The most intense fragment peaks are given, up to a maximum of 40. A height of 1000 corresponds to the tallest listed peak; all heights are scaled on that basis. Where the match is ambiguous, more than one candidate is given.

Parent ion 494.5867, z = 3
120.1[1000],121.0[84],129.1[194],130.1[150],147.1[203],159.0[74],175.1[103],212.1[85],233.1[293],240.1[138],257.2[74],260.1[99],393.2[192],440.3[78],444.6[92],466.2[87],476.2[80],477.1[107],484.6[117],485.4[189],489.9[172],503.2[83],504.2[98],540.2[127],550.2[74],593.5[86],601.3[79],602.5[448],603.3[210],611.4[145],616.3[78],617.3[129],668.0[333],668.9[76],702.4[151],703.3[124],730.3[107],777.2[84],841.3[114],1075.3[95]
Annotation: Imm-F (120.1), y1-H2O (129.1), y1 (147.1), a2 (233.1), y2 (260.1), y6^2 (393.2), a4 (476.2), y8^2 (489.9), b4 (504.2), y10-H2O^2 or b10-H2O^2 (602.5), y10^2 (611.4), y11^2 (668.0), y7 (841.3), b9 (1075.3)
Top hit: FLQDHGTFEFLK
Match confidence: confident, 99%
Could also be: n/a
Elemental formula: C71H100N16O19
Calculated mass: 1480.7351 Da
Precursor error: +2.2 ppm
Explained intensity: 55%
Backbone bonds with an ion: 8 of 11
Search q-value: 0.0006
Protein: peptidylprolyl isomerase (A0A913XFT1)
Precursor neutral mass: 1480.738 Da
Stretches of unproven order: Q3-D4, T7-E9

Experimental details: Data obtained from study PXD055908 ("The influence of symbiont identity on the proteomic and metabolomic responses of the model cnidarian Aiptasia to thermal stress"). Species: Exaiptasia diaphana. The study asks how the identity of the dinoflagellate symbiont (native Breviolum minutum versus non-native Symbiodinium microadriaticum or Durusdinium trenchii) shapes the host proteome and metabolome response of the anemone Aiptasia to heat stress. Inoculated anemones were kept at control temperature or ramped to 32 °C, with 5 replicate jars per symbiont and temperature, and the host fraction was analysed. Experimental condition: material: host tissue fraction (symbionts removed). The peptides come from proteins digested with trypsin. Mass spectrometer: Orbitrap Fusion Lumos. Fragmentation method: HCD. MS2 resolution: low (0.5 m/z tolerance).